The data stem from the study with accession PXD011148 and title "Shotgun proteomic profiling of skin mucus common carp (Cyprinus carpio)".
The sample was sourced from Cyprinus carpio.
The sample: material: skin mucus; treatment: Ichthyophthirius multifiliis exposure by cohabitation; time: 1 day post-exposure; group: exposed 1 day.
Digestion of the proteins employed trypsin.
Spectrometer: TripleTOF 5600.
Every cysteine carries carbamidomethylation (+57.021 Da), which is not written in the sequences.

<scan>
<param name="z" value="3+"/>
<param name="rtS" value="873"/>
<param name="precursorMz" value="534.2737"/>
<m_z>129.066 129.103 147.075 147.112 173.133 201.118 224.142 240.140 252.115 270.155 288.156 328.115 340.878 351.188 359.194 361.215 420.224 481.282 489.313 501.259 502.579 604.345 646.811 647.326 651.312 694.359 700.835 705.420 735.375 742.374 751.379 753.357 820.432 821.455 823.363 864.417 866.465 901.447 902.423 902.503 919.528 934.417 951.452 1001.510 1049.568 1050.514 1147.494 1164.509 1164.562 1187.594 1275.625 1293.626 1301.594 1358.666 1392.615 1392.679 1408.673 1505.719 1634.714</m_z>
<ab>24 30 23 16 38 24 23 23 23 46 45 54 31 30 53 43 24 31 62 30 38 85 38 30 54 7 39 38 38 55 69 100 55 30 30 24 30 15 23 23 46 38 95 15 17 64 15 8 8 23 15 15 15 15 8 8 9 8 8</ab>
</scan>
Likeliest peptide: VTVNHVSEMDSVRK (confidence 99%)
Molecular formula: C66H113N21O23S
Monoisotopic mass: 1599.8039 Da
Precursor error: -2.9 ppm
Share of listed intensity explained: 37%
Bond coverage: 10 of 13
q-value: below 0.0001
Neutral mass: 1599.799 Da
Order taken from the database: T2-V3, S11-R13
Fragment assignments: [(129.103, "y_1-H2O"), (147.112, "y_1"), (359.194, "y_6-H2O^2+"), (489.313, "y_4"), (604.345, "y_5"), (651.312, "y_11^2+"), (735.375, "y_6"), (742.374, "y_13-H2O^2+"), (751.379, "y_13^2+"), (864.417, "y_7"), (934.417, "y_8-NH3"), (951.452, "y_8"), (1050.514, "y_9"), (1187.594, "y_10")]